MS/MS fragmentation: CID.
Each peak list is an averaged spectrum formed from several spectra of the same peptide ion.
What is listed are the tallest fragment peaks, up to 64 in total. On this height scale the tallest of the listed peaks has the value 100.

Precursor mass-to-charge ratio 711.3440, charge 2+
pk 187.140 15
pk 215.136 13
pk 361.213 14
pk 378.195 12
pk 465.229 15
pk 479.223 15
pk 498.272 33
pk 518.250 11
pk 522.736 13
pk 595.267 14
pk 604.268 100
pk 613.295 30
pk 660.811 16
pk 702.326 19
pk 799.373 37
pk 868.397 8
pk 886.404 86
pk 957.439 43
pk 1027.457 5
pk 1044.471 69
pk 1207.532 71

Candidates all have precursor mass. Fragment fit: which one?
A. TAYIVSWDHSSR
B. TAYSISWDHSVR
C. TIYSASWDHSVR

Option: C; peptide: TIYSASWDHSVR.

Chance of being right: 0.99
Fragment annotation: 187.140 a2; 215.136 b2; 361.213 y3; 378.195 b3; 465.229 b4; 479.223 y8^2; 498.272 y4; 518.250 b5-18; 522.736 y9^2; 595.267 y10-18^2; 604.268 y10^2; 613.295 y5; 660.811 y11^2; 702.326 precursor-18^2; 799.373 y6; 868.397 y7-18; 886.404 y7; 957.439 y8; 1044.471 y9; 1207.532 y10